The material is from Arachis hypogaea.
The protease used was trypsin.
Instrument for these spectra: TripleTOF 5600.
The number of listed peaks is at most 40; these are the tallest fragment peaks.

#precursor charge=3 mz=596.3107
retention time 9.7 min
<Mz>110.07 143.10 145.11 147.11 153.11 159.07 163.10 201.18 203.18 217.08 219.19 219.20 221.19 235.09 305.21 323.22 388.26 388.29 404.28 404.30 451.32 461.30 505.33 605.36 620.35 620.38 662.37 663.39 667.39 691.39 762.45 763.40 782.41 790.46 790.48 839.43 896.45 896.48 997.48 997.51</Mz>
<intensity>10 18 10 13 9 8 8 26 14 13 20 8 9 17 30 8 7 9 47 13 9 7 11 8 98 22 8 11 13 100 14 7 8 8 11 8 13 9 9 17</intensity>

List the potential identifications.
(itraq8)-VTDAVTGGDK(itraq8)TD
Posterior probability: 0.99

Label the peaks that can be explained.
235.09 is y(2); 667.39 is y(3); 782.41 is y(4); 839.43 is y(5); 896.45 is y(6); 997.51 is y(7); 404.28 is b(1); 505.33 is b(2); 620.35 is b(3); 691.39 is b(4); 790.46 is b(5); 217.08 is y(2)-H2O; 663.39 is a(4); 159.07 is int TG; 605.36 is int GDK(itraq8); 305.21 is intact tag